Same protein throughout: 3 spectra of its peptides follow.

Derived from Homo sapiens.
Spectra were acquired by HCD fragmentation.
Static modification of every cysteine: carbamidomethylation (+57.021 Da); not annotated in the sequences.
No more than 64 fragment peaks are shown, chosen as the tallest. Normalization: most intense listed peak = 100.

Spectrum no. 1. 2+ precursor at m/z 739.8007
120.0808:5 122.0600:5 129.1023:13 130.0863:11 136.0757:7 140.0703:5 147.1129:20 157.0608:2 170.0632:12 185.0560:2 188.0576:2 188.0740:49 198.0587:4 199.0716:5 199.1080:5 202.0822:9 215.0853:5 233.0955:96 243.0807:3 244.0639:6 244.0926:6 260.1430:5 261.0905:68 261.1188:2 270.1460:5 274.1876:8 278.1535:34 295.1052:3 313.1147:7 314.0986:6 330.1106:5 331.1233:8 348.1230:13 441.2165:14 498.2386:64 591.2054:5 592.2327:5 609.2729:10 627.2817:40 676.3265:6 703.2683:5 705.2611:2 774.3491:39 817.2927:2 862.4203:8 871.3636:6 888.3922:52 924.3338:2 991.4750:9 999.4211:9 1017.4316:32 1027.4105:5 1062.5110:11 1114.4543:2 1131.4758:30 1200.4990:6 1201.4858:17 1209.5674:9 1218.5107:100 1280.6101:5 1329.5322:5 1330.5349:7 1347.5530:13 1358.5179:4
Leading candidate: MESNENFEGYMK
P(correct): 0.99
Fragment matches:
120.0808 imm(F)
129.1023 y1-H2O
130.0863 y1-NH3
136.0757 imm(Y)
147.1129 y1
202.0822 int(SN)
233.0955 a2
243.0807 b2-H2O
244.0926 int(NE)
260.1430 y2-H2O
261.0905 b2
278.1535 y2
313.1147 int(ESN-H2O)
330.1106 b3-H2O
331.1233 int(ESN)
348.1230 b3
441.2165 y3
498.2386 y4
591.2054 b5
609.2729 y5-H2O
627.2817 y5
774.3491 y6
871.3636 y7-NH3
888.3922 y7
999.4211 y8-H2O
1017.4316 y8
1114.4543 y9-NH3
1131.4758 y9
1200.4990 y10-H2O
1201.4858 y10-NH3
1218.5107 y10
1329.5322 y11-H2O
1330.5349 y11-NH3
1347.5530 y11

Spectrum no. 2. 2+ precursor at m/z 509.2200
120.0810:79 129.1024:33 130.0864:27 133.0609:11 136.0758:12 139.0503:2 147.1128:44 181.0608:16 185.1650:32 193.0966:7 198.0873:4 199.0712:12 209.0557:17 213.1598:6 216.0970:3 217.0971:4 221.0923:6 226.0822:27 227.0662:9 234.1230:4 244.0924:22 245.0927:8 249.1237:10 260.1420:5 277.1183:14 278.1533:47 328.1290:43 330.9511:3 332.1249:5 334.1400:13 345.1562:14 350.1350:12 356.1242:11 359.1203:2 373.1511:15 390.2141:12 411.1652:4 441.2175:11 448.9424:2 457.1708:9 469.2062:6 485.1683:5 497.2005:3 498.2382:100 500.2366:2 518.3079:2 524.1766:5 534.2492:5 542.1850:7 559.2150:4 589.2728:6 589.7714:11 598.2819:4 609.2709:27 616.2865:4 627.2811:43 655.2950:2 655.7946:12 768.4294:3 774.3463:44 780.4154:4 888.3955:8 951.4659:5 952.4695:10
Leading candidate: ENFEGYMK
P(correct): 0.99
Fragment matches:
120.0810 imm(F)
129.1024 y1-H2O
130.0864 y1-NH3
136.0758 imm(Y)
147.1128 y1
193.0966 int(GY-CO)
216.0970 a2
221.0923 int(GY)
226.0822 b2-H2O
227.0662 b2-NH3
244.0924 b2
249.1237 int(FE-CO)
260.1420 y2-H2O
277.1183 int(FE)
278.1533 y2
332.1249 int(EGY-H2O)
334.1400 int(FEG)
350.1350 int(EGY)
373.1511 b3-H2O
441.2175 y3
497.2005 int(FEGY)
498.2382 y4
559.2150 b5-H2O
609.2709 y5-H2O
627.2811 y5
774.3463 y6
888.3955 y7

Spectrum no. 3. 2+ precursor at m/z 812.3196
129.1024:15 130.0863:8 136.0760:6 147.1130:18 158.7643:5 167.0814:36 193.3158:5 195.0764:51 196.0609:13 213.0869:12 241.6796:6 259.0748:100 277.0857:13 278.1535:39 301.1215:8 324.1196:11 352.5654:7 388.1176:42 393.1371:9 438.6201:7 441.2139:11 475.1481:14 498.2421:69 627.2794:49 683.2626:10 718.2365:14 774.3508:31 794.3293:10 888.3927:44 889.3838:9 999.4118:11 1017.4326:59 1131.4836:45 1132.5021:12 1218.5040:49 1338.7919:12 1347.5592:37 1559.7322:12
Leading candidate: EM[Oxidation]ESNENFEGYMK
P(correct): 0.99
Fragment matches:
129.1024 y1-H2O
130.0863 y1-NH3
136.0760 imm(Y)
147.1130 y1
213.0869 b2-CH4SO
259.0748 b2-H2O
277.0857 b2
278.1535 y2
388.1176 b3-H2O
441.2139 y3
475.1481 b4-H2O
498.2421 y4
627.2794 y5
718.2365 b6-H2O
774.3508 y6
888.3927 y7
999.4118 y8-H2O
1017.4326 y8
1131.4836 y9
1218.5040 y10
1347.5592 y11

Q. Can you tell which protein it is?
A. Retinol-binding protein 2 (RBP2, P50120).

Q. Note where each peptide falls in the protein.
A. EMESNENFEGYMK (10-22), MESNENFEGYMK (11-22), ENFEGYMK (15-22).

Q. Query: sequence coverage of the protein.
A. 13 of 134 residues (10%).